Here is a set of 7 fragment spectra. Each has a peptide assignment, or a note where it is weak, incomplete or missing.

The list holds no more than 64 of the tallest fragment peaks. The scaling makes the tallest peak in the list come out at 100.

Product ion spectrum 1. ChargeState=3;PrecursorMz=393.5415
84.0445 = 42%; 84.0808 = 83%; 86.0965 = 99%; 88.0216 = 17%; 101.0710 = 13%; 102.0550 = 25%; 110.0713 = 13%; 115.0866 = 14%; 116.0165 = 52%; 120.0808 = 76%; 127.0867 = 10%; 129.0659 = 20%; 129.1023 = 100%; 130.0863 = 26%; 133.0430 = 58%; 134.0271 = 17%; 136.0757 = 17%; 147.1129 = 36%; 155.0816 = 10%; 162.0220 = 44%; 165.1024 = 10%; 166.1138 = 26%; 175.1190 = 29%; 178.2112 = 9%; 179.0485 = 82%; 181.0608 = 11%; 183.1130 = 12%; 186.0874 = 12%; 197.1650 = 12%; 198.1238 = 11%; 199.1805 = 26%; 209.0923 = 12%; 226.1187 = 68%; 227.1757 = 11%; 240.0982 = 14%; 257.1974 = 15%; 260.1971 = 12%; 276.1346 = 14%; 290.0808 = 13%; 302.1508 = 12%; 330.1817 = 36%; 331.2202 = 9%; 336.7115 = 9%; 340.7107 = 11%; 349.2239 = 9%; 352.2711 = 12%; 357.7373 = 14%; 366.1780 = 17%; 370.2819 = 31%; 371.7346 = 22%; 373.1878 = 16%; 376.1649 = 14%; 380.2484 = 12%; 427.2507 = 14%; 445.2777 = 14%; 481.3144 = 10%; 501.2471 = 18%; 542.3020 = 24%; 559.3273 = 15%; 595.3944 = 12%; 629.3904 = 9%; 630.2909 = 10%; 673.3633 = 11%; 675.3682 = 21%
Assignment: KKIPQFQEC[Carbamidomethyl] at M+1 [0.99]
Intensity explained: 48%
Backbone bonds with an ion: 5 of 8
Marked peaks: 179.0485 y(1)+ +C[Carbamidomethyl]; 257.1974 b(2)+ +KK; 129.1023 b(2)++; 370.2819 b(3)+ +I; 595.3944 b(5)+ +PQ; 371.7346 b(6)++ +F; 290.0808 y(2)-H2O+; 352.2711 b(3)-H2O+; 427.2507 b(7)-NH3++; 373.1878 int(PQF); 501.2471 int(PQFQ); 630.2909 int(PQFQE); 84.0445 immonium E-H2O; 84.0808 immonium K-NH3; 86.0965 immonium L/I; 101.0710 immonium Q; 102.0550 immonium E; 120.0808 immonium F; 133.0430 immonium C(cam)

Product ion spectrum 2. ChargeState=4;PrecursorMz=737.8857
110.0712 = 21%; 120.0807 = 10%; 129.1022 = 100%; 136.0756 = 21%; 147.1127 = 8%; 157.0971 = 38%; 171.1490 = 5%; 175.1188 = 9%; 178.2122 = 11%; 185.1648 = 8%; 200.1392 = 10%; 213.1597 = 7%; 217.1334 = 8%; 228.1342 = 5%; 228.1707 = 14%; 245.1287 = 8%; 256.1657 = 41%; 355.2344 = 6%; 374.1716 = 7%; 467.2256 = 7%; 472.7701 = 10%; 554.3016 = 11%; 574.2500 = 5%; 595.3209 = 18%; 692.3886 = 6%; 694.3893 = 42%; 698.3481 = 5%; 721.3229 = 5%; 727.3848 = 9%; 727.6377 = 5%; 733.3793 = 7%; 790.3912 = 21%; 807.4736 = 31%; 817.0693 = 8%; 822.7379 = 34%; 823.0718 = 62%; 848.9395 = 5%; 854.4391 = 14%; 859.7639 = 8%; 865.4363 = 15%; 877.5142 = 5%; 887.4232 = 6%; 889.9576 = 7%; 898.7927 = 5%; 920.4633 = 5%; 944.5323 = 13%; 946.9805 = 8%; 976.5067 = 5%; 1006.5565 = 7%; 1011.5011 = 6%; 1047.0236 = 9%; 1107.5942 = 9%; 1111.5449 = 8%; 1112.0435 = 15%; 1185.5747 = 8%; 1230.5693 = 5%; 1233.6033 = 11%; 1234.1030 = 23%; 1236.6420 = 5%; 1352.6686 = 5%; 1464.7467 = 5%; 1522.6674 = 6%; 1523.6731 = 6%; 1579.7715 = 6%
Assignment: [Acetyl]-IVVKPFEAENAKDLDEYHIVKYER at M+1 [0.90]
Intensity explained: 62%
Backbone bonds with an ion: 18 of 23
Marked peaks: 175.1188 y(1)+ +R; 467.2256 y(3)+ +YE; 595.3209 y(4)+ +K; 694.3893 y(5)+ +V; 807.4736 y(6)+ +I; 944.5323 y(7)+ +H; 472.7701 y(7)++; 1107.5942 y(8)+ +Y; 554.3016 y(8)++; 1236.6420 y(9)+ +E; 1464.7467 y(11)+ +LD; 1579.7715 y(12)+ +D; 790.3912 y(12)++; 854.4391 y(13)++ +K; 889.9576 y(14)++ +A; 946.9805 y(15)++ +N; 1011.5011 y(16)++ +E; 1047.0236 y(17)++ +A; 698.3481 y(17)+++; 1111.5449 y(18)++ +E; 1233.6033 y(20)++ +PF; 822.7379 y(20)+++; 865.4363 y(21)+++ +K; 733.3793 parent-NH3++++; 185.1648 int(IV-CO); 200.1392 int(AK); 213.1597 int(IV); 217.1334 int(PF-CO); 228.1707 int(VK); 245.1287 int(PF); 374.1716 int(PFE); 574.2500 int(PFEAE); 110.0712 immonium H; 120.0807 immonium F; 136.0756 immonium Y; 823.0718 y(20)+++ iso1; 1112.0435 y(18)++ iso1; 1234.1030 y(20)++ iso1

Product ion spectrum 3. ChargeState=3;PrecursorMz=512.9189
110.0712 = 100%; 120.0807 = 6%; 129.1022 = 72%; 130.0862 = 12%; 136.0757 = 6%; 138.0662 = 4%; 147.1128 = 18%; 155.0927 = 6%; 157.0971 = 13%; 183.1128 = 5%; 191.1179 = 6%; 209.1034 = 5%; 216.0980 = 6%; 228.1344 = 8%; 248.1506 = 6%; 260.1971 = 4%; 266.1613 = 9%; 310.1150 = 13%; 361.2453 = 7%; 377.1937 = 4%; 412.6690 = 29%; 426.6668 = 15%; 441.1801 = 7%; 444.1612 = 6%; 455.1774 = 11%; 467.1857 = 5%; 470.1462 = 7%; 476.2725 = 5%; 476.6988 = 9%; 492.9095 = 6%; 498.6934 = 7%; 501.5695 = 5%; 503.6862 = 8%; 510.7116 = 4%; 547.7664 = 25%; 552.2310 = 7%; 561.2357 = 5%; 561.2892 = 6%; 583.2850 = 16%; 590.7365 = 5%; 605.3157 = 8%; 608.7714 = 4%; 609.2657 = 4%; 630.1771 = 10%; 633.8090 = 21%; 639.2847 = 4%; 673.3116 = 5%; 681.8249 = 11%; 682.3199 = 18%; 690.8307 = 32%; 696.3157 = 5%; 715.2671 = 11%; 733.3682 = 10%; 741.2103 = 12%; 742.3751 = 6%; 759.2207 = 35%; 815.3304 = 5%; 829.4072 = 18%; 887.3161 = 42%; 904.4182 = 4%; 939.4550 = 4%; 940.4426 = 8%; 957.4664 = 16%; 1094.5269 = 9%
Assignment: [Acetyl]-LNTAHQSHEDTIK at M+1 [0.98]
Intensity explained: 53%
Backbone bonds with an ion: 12 of 12
Marked peaks: 147.1128 y(1)+ +K; 260.1971 y(2)+ +I; 361.2453 y(3)+ +T; 476.2725 y(4)+ +D; 605.3157 y(5)+ +E; 742.3751 y(6)+ +H; 829.4072 y(7)+ +S; 957.4664 y(8)+ +Q; 1094.5269 y(9)+ +H; 547.7664 y(9)++; 583.2850 y(10)++ +A; 633.8090 y(11)++ +T; 690.8307 y(12)++ +N; 129.1022 y(1)-H2O+; 130.0862 y(1)-NH3+; 939.4550 y(8)-H2O+; 940.4426 y(8)-NH3+; 681.8249 y(12)-H2O++; 682.3199 y(12)-NH3++; 209.1034 int(AH); 216.0980 int(NT); 110.0712 immonium H

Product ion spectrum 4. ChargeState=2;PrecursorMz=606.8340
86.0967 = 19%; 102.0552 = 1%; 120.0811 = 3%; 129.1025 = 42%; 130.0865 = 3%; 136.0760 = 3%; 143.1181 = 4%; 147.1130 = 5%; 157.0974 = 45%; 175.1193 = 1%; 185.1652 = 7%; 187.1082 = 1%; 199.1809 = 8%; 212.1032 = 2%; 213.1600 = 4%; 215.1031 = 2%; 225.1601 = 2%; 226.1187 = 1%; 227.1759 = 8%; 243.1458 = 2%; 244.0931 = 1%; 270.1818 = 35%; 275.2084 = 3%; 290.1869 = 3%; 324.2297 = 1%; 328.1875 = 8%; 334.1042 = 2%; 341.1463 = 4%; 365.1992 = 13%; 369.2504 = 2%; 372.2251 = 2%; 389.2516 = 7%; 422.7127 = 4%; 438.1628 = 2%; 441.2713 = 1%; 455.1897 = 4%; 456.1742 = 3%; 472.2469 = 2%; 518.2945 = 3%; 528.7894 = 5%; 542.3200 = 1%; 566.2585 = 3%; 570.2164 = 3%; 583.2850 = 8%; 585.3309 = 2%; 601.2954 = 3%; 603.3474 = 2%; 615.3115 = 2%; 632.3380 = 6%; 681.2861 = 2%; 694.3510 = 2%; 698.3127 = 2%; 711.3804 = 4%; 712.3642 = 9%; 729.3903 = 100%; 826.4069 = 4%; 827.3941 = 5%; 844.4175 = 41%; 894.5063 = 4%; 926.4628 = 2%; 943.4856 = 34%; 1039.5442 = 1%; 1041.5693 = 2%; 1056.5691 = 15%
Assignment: [Acetyl]-ILVDPNENKK at M+1 [0.90]
Intensity explained: 72%
Backbone bonds with an ion: 9 of 9
Marked peaks: 147.1130 y(1)+ +K; 275.2084 y(2)+ +K; 389.2516 y(3)+ +N; 518.2945 y(4)+ +E; 632.3380 y(5)+ +N; 729.3903 y(6)+ +P; 365.1992 y(6)++; 844.4175 y(7)+ +D; 422.7127 y(7)++; 943.4856 y(8)+ +V; 472.2469 y(8)++; 1056.5691 y(9)+ +L; 528.7894 y(9)++; 129.1025 y(1)-H2O+; 130.0865 y(1)-NH3+; 372.2251 y(3)-NH3+; 615.3115 y(5)-NH3+; 711.3804 y(6)-H2O+; 712.3642 y(6)-NH3+; 826.4069 y(7)-H2O+; 827.3941 y(7)-NH3+; 926.4628 y(8)-NH3+; 1039.5442 y(9)-NH3+; 185.1652 int(LV-CO); 187.1082 int(VD-CO); 212.1032 int(PN); 213.1600 int(LV); 215.1031 int(VD); 243.1458 int(NK); 244.0931 int(NE); 328.1875 int(LVD); 341.1463 int(PNE); 455.1897 int(PNEN); 456.1742 int(DPNE); 583.2850 int(PNENK); 86.0967 immonium L/I; 102.0552 immonium E

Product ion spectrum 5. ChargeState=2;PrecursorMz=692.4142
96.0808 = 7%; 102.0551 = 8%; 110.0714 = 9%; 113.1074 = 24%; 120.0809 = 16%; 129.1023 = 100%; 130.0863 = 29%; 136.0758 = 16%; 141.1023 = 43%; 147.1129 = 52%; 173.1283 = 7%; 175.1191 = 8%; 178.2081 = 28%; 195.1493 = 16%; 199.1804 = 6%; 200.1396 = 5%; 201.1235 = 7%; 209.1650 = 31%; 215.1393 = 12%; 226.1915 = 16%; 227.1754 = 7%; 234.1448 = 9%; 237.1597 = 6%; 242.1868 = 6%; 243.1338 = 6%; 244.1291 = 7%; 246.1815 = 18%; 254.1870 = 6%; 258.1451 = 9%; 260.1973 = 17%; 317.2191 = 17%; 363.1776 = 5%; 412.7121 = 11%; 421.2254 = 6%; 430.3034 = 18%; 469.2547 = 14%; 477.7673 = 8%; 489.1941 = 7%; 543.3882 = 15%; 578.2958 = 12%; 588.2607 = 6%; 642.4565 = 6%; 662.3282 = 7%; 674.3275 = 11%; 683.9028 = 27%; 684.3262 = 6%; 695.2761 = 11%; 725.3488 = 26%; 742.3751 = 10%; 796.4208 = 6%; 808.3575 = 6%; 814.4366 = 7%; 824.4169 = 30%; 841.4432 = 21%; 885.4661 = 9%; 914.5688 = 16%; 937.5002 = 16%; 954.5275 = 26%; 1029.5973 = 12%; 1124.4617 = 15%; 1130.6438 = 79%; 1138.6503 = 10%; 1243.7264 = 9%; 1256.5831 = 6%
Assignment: unassigned

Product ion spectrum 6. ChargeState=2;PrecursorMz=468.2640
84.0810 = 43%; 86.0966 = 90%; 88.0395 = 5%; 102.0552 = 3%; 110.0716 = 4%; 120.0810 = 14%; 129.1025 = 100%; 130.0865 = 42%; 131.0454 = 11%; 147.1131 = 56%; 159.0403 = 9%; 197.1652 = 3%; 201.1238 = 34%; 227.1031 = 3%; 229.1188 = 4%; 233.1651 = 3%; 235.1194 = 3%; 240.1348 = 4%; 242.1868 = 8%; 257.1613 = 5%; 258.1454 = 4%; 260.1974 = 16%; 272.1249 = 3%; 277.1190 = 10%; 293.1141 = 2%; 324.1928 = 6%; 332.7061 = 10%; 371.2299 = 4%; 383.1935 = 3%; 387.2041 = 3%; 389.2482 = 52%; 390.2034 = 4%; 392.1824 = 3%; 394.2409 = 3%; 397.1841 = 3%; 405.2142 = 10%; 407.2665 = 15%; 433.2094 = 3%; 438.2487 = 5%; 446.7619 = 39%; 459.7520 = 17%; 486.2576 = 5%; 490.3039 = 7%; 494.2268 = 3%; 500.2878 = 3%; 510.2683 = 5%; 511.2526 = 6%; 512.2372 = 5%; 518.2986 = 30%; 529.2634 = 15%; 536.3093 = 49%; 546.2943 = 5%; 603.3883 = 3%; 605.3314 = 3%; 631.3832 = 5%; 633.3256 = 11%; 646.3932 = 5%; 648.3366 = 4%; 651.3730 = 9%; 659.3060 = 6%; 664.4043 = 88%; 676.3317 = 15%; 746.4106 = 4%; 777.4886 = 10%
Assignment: [Acetyl]-DIKEFIK at M+1 [0.90]
Intensity explained: 71%
Backbone bonds with an ion: 6 of 6
Marked peaks: 147.1131 y(1)+ +K; 260.1974 y(2)+ +I; 407.2665 y(3)+ +F; 536.3093 y(4)+ +E; 664.4043 y(5)+ +K; 332.7061 y(5)++; 777.4886 y(6)+ +I; 389.2482 y(6)++; 129.1025 y(1)-H2O+; 130.0865 y(1)-NH3+; 242.1868 y(2)-H2O+; 518.2986 y(4)-H2O+; 646.3932 y(5)-H2O+; 324.1928 y(5)-NH3++; 371.2299 a(3)+; 240.1348 int(KE-H2O); 258.1454 int(KE); 277.1190 int(EF); 387.2041 int(KEF-H2O); 390.2034 int(EFI); 405.2142 int(KEF); 84.0810 immonium K-NH3; 86.0966 immonium L/I; 88.0395 immonium D; 102.0552 immonium E; 120.0810 immonium F

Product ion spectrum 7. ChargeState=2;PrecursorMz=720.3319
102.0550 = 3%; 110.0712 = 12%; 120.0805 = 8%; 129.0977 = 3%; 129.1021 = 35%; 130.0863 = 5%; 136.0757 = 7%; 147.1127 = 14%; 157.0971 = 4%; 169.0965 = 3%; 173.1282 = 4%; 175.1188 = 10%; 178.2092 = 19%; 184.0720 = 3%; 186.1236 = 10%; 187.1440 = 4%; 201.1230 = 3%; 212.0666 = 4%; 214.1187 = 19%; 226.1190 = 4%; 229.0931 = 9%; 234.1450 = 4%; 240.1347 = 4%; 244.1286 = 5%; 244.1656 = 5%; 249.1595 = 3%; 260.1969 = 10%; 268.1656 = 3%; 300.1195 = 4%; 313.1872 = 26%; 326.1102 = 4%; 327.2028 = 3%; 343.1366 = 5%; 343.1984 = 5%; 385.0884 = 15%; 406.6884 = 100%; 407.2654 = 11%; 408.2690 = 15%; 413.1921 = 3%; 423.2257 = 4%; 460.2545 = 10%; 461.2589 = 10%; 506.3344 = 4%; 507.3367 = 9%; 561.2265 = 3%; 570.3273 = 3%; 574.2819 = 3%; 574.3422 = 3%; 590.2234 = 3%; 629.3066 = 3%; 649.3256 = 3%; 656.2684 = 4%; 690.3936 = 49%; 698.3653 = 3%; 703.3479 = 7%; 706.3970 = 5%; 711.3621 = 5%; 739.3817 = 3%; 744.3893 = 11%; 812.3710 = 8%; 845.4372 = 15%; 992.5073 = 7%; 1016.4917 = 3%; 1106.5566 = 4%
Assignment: not identified

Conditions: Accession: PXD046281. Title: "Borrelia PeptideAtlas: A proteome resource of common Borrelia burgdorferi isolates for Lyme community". In terms of species, the sample is from Borreliella burgdorferi. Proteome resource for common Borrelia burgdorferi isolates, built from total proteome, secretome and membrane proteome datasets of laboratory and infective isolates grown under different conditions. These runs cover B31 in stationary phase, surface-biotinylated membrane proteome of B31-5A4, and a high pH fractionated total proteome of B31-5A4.